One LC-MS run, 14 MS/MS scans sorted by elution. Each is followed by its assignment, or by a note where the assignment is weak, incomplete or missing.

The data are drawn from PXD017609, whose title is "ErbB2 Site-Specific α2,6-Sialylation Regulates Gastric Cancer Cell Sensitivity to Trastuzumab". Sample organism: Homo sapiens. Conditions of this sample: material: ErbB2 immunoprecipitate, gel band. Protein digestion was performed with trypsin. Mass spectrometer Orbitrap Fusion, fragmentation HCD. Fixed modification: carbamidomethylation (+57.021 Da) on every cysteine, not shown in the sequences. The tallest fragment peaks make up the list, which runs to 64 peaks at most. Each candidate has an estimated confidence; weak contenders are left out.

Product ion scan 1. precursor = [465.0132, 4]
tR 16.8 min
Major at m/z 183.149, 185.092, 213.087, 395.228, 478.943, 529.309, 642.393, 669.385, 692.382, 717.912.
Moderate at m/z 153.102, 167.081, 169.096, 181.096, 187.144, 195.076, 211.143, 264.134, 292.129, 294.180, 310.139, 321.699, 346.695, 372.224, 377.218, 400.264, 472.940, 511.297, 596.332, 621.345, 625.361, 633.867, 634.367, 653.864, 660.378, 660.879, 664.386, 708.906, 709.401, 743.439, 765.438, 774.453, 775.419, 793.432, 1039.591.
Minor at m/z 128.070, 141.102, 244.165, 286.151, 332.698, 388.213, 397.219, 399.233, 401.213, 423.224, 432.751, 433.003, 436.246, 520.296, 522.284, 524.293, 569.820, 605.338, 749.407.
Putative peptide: [Delta:H(2)C(2)]-EGPLPAARPAGATLERPK (moderate)
Precursor neutral mass: 1856.024 Da
Peak assignments: 128.070 (a1); 141.102 (internal PA-CO); 169.096 (internal PA); 183.149 (internal PL-CO); 185.092 (a2); 195.076 (b2-H2O); 211.143 (internal PL); 213.087 (b2); 244.165 (y2); 286.151 (internal ER); 292.129 (b3-H2O); 310.139 (b3); 321.699 (y5++); 372.224 (y6++); 395.228 (a4); 399.233 (y11+++); 400.264 (y3); 401.213 (b8-NH3++); 423.224 (b4); 478.943 (y14+++); 511.297 (y4-H2O); 520.296 (y10++); 522.284 (b11++); 529.309 (y4); 625.361 (y5-NH3); 633.867 (y12++); 634.367 (y12++ iso1); 642.393 (y5); 660.378 (y13-H2O++); 660.879 (y13-H2O++ iso1); 669.385 (y13++); 708.906 (y14-H2O++); 709.401 (y14-NH3++); 717.912 (y14++); 743.439 (y6); 774.453 (y15++); 1039.591 (y10)

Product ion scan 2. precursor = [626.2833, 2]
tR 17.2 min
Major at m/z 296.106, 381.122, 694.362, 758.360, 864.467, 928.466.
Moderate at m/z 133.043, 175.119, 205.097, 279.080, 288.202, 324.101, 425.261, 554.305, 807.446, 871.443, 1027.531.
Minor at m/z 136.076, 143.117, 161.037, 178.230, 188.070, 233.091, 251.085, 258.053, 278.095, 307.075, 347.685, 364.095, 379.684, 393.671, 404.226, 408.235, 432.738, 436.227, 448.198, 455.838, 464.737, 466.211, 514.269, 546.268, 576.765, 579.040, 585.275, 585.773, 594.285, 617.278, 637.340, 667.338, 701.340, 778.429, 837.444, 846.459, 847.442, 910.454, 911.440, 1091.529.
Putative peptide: CYGLGM[Oxidation]EHLR (very high)
PTMs: oxidation on M6; Elemental formula: C52H82N16O16S2; Intensity explained: 88%; Precursor neutral mass: 1250.552 Da
Peak assignments: 133.043 (a1); 136.076 (Y immonium); 175.119 (y1); 288.202 (y2); 296.106 (a2); 324.101 (b2); 347.685 (y6-CH4SO++); 379.684 (y6++); 381.122 (b3); 404.226 (y7-CH4SO++); 408.235 (y3-NH3); 425.261 (y3); 432.738 (y8-CH4SO++); 436.227 (y7++); 464.737 (y8++); 514.269 (y9-CH4SO++); 546.268 (y9++); 554.305 (y4); 594.285 (prec-CH4SO++); 617.278 (prec-H2O++); 637.340 (y5-CH4SO); 694.362 (y6-CH4SO); 701.340 (y5); 758.360 (y6); 807.446 (y7-CH4SO); 864.467 (y8-CH4SO); 871.443 (y7); 910.454 (y8-H2O); 911.440 (y8-NH3); 928.466 (y8); 1027.531 (y9-CH4SO); 1091.529 (y9)

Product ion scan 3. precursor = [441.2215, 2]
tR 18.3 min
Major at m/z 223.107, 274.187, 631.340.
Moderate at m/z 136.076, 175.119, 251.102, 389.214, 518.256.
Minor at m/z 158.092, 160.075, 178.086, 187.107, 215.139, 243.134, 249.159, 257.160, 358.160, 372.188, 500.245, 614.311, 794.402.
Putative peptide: SYLEDVR (very high)
PTMs: none; Elemental formula: C38H60N10O14; Intensity explained: 96%; Precursor neutral mass: 880.428 Da
Peak assignments: 136.076 (Y immonium); 158.092 (y1-NH3); 175.119 (y1); 215.139 (internal LE-CO); 223.107 (a2); 243.134 (internal LE); 251.102 (b2); 257.160 (y2-NH3); 274.187 (y2); 358.160 (internal LED); 372.188 (y3-NH3); 389.214 (y3); 500.245 (y4-H2O); 518.256 (y4); 614.311 (y5-NH3); 631.340 (y5); 794.402 (y6)

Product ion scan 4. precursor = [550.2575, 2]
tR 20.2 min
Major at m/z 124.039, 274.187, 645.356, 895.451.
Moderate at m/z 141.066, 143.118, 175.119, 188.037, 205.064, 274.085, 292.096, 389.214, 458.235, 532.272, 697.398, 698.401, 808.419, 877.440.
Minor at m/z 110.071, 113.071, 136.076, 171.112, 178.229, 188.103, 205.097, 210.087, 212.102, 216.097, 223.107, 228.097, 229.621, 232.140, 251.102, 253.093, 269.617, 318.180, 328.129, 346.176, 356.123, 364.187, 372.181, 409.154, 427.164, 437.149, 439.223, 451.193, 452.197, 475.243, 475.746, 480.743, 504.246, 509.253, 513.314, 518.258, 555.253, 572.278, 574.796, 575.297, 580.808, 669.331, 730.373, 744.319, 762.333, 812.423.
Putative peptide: GM[Oxidation]SYLE[Methyl]DVR (high)
PTMs: oxidation on M2 and methylation on E6; Elemental formula: C46H74N12O17S; Intensity explained: 67%; Precursor neutral mass: 1098.500 Da
Peak assignments: 136.076 (Y immonium); 141.066 (b2-CH4SO); 175.119 (y1); 205.064 (b2); 223.107 (internal SY-CO); 228.097 (b3-CH4SO); 251.102 (internal SY); 274.085 (b3-H2O); 274.187 (y2); 292.096 (b3); 346.176 (internal SYL-H2O); 364.187 (internal SYL); 389.214 (y3); 437.149 (b4-H2O); 439.223 (y7-H2O++); 504.246 (b5-CH4SO); 518.258 (prec-CH4SO++); 532.272 (y4); 645.356 (y5); 762.333 (b7-CH4SO); 808.419 (y6); 877.440 (y7-H2O); 895.451 (y7)

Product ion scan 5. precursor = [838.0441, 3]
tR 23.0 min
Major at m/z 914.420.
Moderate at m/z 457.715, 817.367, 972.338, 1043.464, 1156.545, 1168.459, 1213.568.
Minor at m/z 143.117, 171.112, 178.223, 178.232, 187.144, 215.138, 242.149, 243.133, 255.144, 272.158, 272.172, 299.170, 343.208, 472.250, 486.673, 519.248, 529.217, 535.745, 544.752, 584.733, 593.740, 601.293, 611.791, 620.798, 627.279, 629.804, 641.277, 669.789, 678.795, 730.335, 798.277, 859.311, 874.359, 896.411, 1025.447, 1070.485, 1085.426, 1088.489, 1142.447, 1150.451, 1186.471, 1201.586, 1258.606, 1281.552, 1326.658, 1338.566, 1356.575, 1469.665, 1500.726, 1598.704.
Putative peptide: SSSTRS[Phospho]GGGDLTLGLEPSEEEAPR (moderate); else SS[Phospho]STRSGGGDLTLGLEPSEEEAPR (very low); else SSS[Phospho]TRSGGGDLTLGLEPSEEEAPR (very low)
Precursor neutral mass: 2511.110 Da
Peak assignments (best match): 143.117 (internal LG-CO); 171.112 (internal LG); 187.144 (internal LT-CO); 215.138 (internal LT); 243.133 (internal LE); 255.144 (y2-NH3); 272.158 (internal TLG); 272.172 (y2); 343.208 (y3); 457.715 (y8++); 472.250 (y4); 486.673 (b10++); 519.248 (b5); 544.752 (b12-H3PO4++); 584.733 (b12-H2O++); 593.740 (b12++); 601.293 (y5); 629.804 (b14-H3PO4++); 641.277 (b13-H2O++); 669.789 (b14-H2O++); 678.795 (b14++); 730.335 (y6); 817.367 (y7); 874.359 (b10-H3PO4); 896.411 (y8-H2O); 914.420 (y8); 972.338 (b10); 1025.447 (y9-H2O); 1043.464 (y9); 1085.426 (b11); 1088.489 (b12-H3PO4); 1156.545 (y10); 1168.459 (b12-H2O); 1186.471 (b12); 1201.586 (b13-H3PO4); 1213.568 (y11); 1258.606 (b14-H3PO4); 1281.552 (b13-H2O); 1326.658 (y12); 1338.566 (b14-H2O); 1356.575 (b14); 1469.665 (b15); 1500.726 (b16-H3PO4); 1598.704 (b16)

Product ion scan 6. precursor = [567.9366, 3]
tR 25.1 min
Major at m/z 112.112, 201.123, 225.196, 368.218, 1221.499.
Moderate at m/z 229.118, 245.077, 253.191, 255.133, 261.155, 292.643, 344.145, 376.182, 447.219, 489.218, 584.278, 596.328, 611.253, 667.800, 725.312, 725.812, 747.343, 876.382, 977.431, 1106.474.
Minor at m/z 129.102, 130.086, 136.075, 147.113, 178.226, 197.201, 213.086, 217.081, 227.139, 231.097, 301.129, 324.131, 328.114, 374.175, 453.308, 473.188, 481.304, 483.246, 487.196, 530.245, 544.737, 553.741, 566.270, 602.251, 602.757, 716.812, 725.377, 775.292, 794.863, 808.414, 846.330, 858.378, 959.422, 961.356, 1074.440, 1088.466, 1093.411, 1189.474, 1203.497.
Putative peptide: [Delta:H(2)C(2)]-LLDIDETEYHADGGK (high)
PTMs: an acetaldehyde adduct on the N-terminus; Intensity explained: 90%; Precursor neutral mass: 1700.788 Da
Peak assignments: 112.112 (a1); 129.102 (y1-H2O); 130.086 (y1-NH3); 136.075 (Y immonium); 147.113 (y1); 201.123 (internal LD-CO); 213.086 (internal ET-H2O); 217.081 (internal DE-CO); 225.196 (a2); 229.118 (internal LD); 231.097 (internal ET); 245.077 (internal DE); 253.191 (b2); 261.155 (y3); 292.643 (y6++); 301.129 (internal YH); 324.131 (internal HAD); 344.145 (internal DID); 368.218 (b3); 374.175 (y7++); 376.182 (y4); 447.219 (y5); 453.308 (a4); 473.188 (internal DIDE); 481.304 (b4); 487.196 (internal YHAD); 489.218 (y9++); 544.737 (y10-H2O++); 553.741 (y10++); 566.270 (y6-H2O); 584.278 (y6); 596.328 (b5); 602.251 (y11-H2O++); 602.757 (y11-H2O++ iso1); 611.253 (y11++); 667.800 (y12++); 725.312 (y13++); 725.377 (b6); 725.812 (y13++ iso1); 747.343 (y7); 808.414 (b7-H2O); 858.378 (y8-H2O); 876.382 (y8); 959.422 (y9-H2O); 977.431 (y9); 1088.466 (y10-H2O); 1106.474 (y10); 1203.497 (y11-H2O); 1221.499 (y11)

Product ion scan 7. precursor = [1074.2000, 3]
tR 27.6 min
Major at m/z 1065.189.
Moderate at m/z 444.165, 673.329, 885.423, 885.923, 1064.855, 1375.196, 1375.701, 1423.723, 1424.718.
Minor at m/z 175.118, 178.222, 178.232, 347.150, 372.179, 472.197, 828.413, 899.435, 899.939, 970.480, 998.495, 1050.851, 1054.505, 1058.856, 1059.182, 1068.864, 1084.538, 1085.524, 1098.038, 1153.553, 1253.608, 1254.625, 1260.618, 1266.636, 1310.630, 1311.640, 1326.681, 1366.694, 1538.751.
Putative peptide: M[Oxidation]ARD[Dehydrated]PQRFVVIQNEDLGPASPLDSTFYR (very low)
Precursor neutral mass: 3219.578 Da
Peak assignments: 175.118 (y1); 472.197 (b4); 673.329 (y5); 899.435 (b15++); 899.939 (b15++ iso1); 998.495 (y8); 1085.524 (y9); 1253.608 (y11); 1310.630 (y12); 1311.640 (y12 iso1); 1326.681 (y23++); 1366.694 (y24-NH3++); 1375.196 (y24++); 1423.723 (y13); 1424.718 (y13 iso1); 1538.751 (y14)

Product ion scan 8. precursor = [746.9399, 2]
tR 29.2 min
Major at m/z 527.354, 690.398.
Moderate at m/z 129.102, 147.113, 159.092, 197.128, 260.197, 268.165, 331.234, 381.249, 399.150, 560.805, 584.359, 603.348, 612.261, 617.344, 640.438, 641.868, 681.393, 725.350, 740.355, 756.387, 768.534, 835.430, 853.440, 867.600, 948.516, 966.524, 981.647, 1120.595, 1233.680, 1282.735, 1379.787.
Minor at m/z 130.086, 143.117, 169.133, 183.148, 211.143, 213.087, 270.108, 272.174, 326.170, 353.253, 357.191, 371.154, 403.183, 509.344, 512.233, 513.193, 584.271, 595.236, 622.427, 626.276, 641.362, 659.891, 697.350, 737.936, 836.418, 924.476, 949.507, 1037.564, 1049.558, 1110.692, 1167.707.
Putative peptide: IPDGENVKIPVAIK (very high)
PTMs: none; Elemental formula: C68H117N17O20; Intensity explained: 82%; Precursor neutral mass: 1491.865 Da
Peak assignments: 129.102 (y1-H2O); 130.086 (y1-NH3); 147.113 (y1); 169.133 (internal PV-CO); 183.148 (a2); 197.128 (internal PV); 211.143 (b2); 213.087 (internal PD); 260.197 (y2); 268.165 (internal PVA); 270.108 (internal PDG); 326.170 (b3); 331.234 (y3); 381.249 (internal IPVA); 399.150 (internal PDGE); 512.233 (b5); 513.193 (internal PDGEN); 527.354 (y5); 584.359 (y11++); 612.261 (internal PDGENV); 617.344 (b12++); 626.276 (b6); 640.438 (y6); 641.868 (y12++); 681.393 (y13-H2O++); 690.398 (y13++); 697.350 (a7); 725.350 (b7); 737.936 (prec-H2O++); 768.534 (y7); 835.430 (b8-H2O); 836.418 (b8-NH3); 853.440 (b8); 867.600 (y8); 948.516 (b9-H2O); 949.507 (b9-NH3); 966.524 (b9); 981.647 (y9); 1110.692 (y10); 1167.707 (y11); 1233.680 (b12); 1282.735 (y12); 1379.787 (y13)

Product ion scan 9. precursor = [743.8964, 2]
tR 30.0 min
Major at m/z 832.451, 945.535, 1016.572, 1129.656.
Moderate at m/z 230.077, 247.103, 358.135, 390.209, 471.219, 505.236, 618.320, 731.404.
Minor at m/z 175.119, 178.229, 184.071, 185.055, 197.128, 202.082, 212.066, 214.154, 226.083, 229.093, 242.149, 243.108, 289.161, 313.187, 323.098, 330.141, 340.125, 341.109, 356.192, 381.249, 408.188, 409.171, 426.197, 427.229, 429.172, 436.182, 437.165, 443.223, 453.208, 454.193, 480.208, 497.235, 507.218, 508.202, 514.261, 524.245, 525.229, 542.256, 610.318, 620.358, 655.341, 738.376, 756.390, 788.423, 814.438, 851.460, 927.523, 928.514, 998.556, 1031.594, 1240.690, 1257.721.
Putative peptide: NN[Deamidated]QLALTLIDTNR (low); else N[Deamidated]NQLALTLIDTNR (low)
Precursor neutral mass: 1485.778 Da
Peak assignments (best match): 175.119 (y1); 202.082 (a2); 212.066 (b2-H2O); 214.154 (internal QL-CO); 230.077 (b2); 242.149 (internal QL); 289.161 (y2); 313.187 (internal QLA); 330.141 (a3); 340.125 (b3-H2O); 341.109 (b3-NH3); 358.135 (b3); 390.209 (y3); 443.223 (a4); 453.208 (b4-H2O); 454.193 (b4-NH3); 471.219 (b4); 505.236 (y4); 514.261 (a5); 524.245 (b5-H2O); 525.229 (b5-NH3); 542.256 (b5); 618.320 (y5); 620.358 (y11-H2O++); 655.341 (b6); 731.404 (y6); 738.376 (b7-H2O); 756.390 (b7); 814.438 (y7-H2O); 832.451 (y7); 851.460 (b8-H2O); 927.523 (y8-H2O); 928.514 (y8-NH3); 945.535 (y8); 998.556 (y9-H2O); 1016.572 (y9); 1129.656 (y10); 1240.690 (y11-NH3); 1257.721 (y11)

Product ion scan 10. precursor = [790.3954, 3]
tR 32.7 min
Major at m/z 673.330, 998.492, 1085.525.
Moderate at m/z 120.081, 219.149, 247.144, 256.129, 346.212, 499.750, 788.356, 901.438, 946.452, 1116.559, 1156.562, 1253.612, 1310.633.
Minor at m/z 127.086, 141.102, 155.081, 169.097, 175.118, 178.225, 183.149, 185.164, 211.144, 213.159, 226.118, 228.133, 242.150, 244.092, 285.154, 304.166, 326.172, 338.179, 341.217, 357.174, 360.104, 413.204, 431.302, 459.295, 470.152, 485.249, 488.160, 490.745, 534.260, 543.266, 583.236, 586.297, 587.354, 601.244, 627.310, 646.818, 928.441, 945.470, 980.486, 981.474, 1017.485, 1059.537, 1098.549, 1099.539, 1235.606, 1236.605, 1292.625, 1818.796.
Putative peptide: FVVIQN[Deamidated]EDLGPASPLDSTFYR (high)
PTMs: deamidation on N6; Elemental formula: C108H161N25O35; Intensity explained: 94%; Precursor neutral mass: 2368.164 Da
Peak assignments: 120.081 (F immonium); 127.086 (internal GP-CO); 141.102 (internal PA-CO); 155.081 (internal GP); 169.097 (internal PA); 175.118 (y1); 183.149 (internal PL-CO); 185.164 (internal VI-CO); 211.144 (internal PL); 213.159 (internal VI); 219.149 (a2); 226.118 (internal GPA); 242.150 (internal IQ); 244.092 (internal QN[Deamidated]); 247.144 (b2); 256.129 (internal PAS); 326.172 (internal PLD); 338.179 (y2); 341.217 (internal VIQ); 346.212 (b3); 357.174 (internal IQN[Deamidated]); 360.104 (internal N[Deamidated]ED); 413.204 (internal SPLD); 431.302 (a4); 459.295 (b4); 485.249 (y3); 488.160 (internal QN[Deamidated]ED); 490.745 (y8-H2O++); 499.750 (y8++); 534.260 (y9-H2O++); 543.266 (y9++); 586.297 (y4); 587.354 (b5); 627.310 (y11++); 646.818 (y12-H2O++); 673.330 (y5); 788.356 (y6); 901.438 (y7); 928.441 (b8-H2O); 946.452 (b8); 980.486 (y8-H2O); 981.474 (y8-NH3); 998.492 (y8); 1059.537 (b9); 1085.525 (y9); 1098.549 (b10-H2O); 1116.559 (b10); 1156.562 (y10); 1235.606 (y11-H2O); 1236.605 (y11-H2O iso1); 1253.612 (y11); 1292.625 (y12-H2O); 1310.633 (y12)

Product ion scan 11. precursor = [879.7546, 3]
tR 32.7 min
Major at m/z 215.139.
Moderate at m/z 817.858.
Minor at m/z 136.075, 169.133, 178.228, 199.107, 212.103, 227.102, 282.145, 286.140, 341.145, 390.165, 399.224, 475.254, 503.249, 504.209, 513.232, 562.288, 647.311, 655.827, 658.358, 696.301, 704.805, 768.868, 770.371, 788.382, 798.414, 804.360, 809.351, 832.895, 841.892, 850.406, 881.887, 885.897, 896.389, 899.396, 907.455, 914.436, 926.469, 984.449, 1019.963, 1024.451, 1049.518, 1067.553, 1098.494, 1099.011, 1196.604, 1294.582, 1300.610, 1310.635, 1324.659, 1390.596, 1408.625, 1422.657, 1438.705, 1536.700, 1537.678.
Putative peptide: GAPPSTFKGT[Phospho]PTAENPEYLGLDVPV (low); else GAPPS[Phospho]TFKGTPTAENPEYLGLDVPV (very low); else GAPPST[Phospho]FKGTPTAENPEYLGLDVPV (very low)
Precursor neutral mass: 2636.242 Da
Peak assignments (best match): 136.075 (Y immonium); 199.107 (internal PT); 212.103 (internal NP); 215.139 (y2); 227.102 (internal PE); 282.145 (internal PPS); 286.140 (internal PST); 341.145 (internal ENP); 390.165 (internal PEY); 399.224 (internal LGLD); 503.249 (internal PEYL); 504.209 (b10-NH3++); 513.232 (internal PTAEN); 658.358 (internal PPSTFK); 832.895 (b17-H3PO4++); 881.887 (b17++); 914.436 (b18-H3PO4++); 926.469 (b10-H3PO4); 1019.963 (b19++); 1024.451 (b10); 1324.659 (b14-H3PO4); 1438.705 (b15-H3PO4)

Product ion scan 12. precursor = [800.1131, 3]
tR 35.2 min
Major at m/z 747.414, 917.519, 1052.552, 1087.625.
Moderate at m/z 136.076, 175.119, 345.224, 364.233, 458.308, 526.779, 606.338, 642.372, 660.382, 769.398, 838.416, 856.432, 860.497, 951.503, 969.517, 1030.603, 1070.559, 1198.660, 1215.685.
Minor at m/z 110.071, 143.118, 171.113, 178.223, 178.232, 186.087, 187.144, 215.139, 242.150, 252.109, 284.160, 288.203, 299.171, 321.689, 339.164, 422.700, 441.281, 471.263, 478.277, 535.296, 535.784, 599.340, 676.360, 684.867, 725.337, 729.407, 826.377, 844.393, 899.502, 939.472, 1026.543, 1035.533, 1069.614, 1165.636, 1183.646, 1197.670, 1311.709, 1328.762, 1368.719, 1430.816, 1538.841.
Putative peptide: ILHNGAYSLTLQGLGISW[Oxidation]LGLR (high)
PTMs: oxidation on W18; Elemental formula: C110H176N30O30; Intensity explained: 92%; Precursor neutral mass: 2397.317 Da
Peak assignments: 110.071 (H immonium); 136.076 (Y immonium); 143.118 (internal GL-CO); 171.113 (internal GL); 175.119 (y1); 186.087 (internal QG); 187.144 (internal LT-CO); 215.139 (internal LT); 242.150 (internal LQ); 252.109 (internal HN); 288.203 (y2); 299.171 (internal LQG); 345.224 (y3); 364.233 (b3); 441.281 (y4-NH3); 458.308 (y4); 478.277 (b4); 526.779 (b10-H2O++); 535.296 (b5); 535.784 (b10++); 599.340 (y11-H2O++); 606.338 (b6); 660.382 (y5); 684.867 (b13++); 729.407 (y6-H2O); 747.414 (y6); 769.398 (b7); 838.416 (b8-H2O); 856.432 (b8); 860.497 (y7); 899.502 (y8-H2O); 917.519 (y8); 951.503 (b9-H2O); 969.517 (b9); 1030.603 (y9); 1052.552 (b10-H2O); 1069.614 (y10-H2O); 1070.559 (b10); 1087.625 (y10); 1165.636 (b11-H2O); 1183.646 (b11); 1197.670 (y11-H2O); 1198.660 (y11-NH3); 1215.685 (y11); 1311.709 (b12); 1328.762 (y12); 1368.719 (b13); 1538.841 (b15)

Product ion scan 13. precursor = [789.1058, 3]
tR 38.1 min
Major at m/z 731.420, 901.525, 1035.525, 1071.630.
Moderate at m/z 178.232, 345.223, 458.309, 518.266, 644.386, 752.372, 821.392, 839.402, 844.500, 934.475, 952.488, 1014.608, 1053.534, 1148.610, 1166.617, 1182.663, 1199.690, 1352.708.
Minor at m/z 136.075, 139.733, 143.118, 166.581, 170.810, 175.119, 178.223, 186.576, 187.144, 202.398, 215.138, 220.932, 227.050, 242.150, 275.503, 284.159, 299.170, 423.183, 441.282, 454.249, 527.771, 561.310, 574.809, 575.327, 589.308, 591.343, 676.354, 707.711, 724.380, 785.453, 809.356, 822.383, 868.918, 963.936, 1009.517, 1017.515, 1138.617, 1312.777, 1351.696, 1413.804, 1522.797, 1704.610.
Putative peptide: ILHN[Ammonia-loss]GAYSLTLQGLGISWLGLR (moderate)
Precursor neutral mass: 2364.296 Da
Peak assignments: 136.075 (Y immonium); 175.119 (y1); 187.144 (internal LT-CO); 215.138 (internal LT); 242.150 (internal LQ); 299.170 (internal LQG); 345.223 (y3); 441.282 (y4-NH3); 458.309 (y4); 518.266 (b5); 561.310 (a6); 574.809 (b11-H2O++); 589.308 (b6); 591.343 (y11-H2O++); 644.386 (y5); 676.354 (b13++); 724.380 (b14-NH3++); 731.420 (y6); 752.372 (b7); 821.392 (b8-H2O); 822.383 (b8-NH3); 839.402 (b8); 844.500 (y7); 901.525 (y8); 934.475 (b9-H2O); 952.488 (b9); 1014.608 (y9); 1035.525 (b10-H2O); 1053.534 (b10); 1071.630 (y10); 1138.617 (a11); 1148.610 (b11-H2O); 1166.617 (b11); 1182.663 (y11-NH3); 1199.690 (y11); 1312.777 (y12); 1351.696 (b13); 1413.804 (y13)

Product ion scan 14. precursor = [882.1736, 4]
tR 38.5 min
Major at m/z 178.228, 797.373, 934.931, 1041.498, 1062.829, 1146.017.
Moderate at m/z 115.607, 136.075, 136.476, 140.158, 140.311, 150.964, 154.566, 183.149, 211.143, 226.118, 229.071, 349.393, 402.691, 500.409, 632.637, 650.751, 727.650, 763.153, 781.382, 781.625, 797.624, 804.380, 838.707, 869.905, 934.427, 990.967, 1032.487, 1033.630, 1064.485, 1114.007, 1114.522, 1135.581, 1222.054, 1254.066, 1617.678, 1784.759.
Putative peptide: LPQPPICTIDVYM[Oxidation]IMVKCWMIDSECRPR selected as M+1 (high)
PTMs: oxidation on M13; Elemental formula: C153H246N40O43S6; Intensity explained: 42%; Precursor neutral mass: 3524.665 Da (M+1 peak)
Peak assignments: 136.075 (Y immonium); 183.149 (a2); 211.143 (b2); 402.691 (y6++); 797.373 (y18+++); 804.380 (y6); 934.427 (y14++); 934.931 (y14++ iso1); 990.967 (y15++); 1032.487 (y8); 1062.829 (y25+++); 1064.485 (y16++); 1135.581 (b10); 1146.017 (y17++)